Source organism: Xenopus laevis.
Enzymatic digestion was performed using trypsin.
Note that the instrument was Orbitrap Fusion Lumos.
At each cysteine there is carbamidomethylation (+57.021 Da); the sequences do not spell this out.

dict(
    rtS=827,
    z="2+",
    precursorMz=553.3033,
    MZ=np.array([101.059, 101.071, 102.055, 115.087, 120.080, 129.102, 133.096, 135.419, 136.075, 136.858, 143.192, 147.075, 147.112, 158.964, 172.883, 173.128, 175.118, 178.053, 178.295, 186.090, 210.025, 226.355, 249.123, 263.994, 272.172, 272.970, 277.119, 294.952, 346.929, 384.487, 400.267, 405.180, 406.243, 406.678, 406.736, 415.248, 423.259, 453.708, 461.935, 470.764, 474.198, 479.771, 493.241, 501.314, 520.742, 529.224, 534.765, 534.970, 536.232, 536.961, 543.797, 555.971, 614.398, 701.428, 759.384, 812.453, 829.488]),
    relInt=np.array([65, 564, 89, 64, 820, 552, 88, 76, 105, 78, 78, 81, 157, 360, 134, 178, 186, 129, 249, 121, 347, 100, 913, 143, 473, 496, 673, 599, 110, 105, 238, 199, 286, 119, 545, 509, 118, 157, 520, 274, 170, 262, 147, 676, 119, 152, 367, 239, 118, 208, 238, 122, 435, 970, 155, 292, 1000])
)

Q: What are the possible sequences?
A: FEQSLTKPR, probability 99%

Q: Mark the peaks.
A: {"y7": 829.488, "y6": 701.428, "a2": 249.123, "F immonium": 120.080, "y4": 501.314, "b2": 277.119, "Q immonium": 101.071, "y7-17^2": 406.736, "y7^2": 415.248, "y2": 272.172, "y5": 614.398, "y7-18^2": 406.243, "y8-18^2": 470.764, "y8^2": 479.771, "y3": 400.267, "b3": 405.180, "y1": 175.118, "b4-18": 474.198, "E immonium": 102.055}

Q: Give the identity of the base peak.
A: The peak at m/z 829.488 is y7: the last 7 residues (QSLTKPR), charge 1+.

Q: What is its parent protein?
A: Proliferation marker protein Ki-67 isoform X1 (mki67.L, A0A8J1L4S6), residues 98 to 106 (not unique: other genes encoding it, 3).

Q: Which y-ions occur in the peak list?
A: y1, y2, y3, y4, y5, y6, y7 and y8.

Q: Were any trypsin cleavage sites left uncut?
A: Zero missed sites.